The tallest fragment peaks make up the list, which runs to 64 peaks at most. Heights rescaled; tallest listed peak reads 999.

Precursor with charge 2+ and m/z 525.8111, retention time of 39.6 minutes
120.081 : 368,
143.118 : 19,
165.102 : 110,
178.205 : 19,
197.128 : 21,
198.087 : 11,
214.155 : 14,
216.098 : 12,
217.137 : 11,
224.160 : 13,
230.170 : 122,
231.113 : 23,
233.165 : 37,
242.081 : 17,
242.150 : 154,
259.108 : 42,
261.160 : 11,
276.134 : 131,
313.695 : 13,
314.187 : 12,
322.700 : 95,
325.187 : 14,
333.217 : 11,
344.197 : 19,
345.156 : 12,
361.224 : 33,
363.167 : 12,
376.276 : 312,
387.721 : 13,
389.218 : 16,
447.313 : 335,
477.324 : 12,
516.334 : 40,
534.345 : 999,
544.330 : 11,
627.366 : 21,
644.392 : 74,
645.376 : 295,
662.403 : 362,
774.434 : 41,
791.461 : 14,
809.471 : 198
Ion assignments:
* 376.276 = y1 +K(+229.16)
* 447.313 = y2 +A
* 534.345 = y3 +S
* 662.403 = y4 +Q
* 809.471 = y5 +F
* 242.150 = b3 +AGI
* 389.218 = b4 +F
* 516.334 = y3-H2O
* 644.392 = y4-H2O
* 645.376 = y4-NH3
* 322.700 = y4-H2O++
* 791.461 = y5-H2O
* 214.155 = a3
* 361.224 = a4
* 198.087 = internal QS-H2O
* 216.098 = internal QS
* 233.165 = internal IF-CO
* 261.160 = internal IF
* 276.134 = internal FQ
* 345.156 = internal FQS-H2O
* 363.167 = internal FQS
* 120.081 = imm(F)
* 230.170 = tag ion
ID: AGIFQSAK(+229.16)
Confidence: almost certain
Competing matches: none close
Chemical formula: C45[13C]4H80N11[15N]O13
Calculated monoisotopic mass: 1049.6072 Da
Matched intensity: 89%
Protein match: Cytochrome c oxidase subunit 6C (Cox6c, Q9CPQ1)
Protein's organism: Mus musculus
Order taken from the database: A1-I3

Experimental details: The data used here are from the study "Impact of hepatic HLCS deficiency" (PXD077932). The sample originates from Mus musculus. Conditions of this sample: run type: fraction series; material: liver; genotype: Hlcs floxed; time: 24 h fasted; tmt mix: eGFP-injected control and iCre-injected Hlcs liver knockout; fraction: 13. The protease used was trypsin. Recorded with HCD fragmentation (instrument: Orbitrap Fusion Lumos).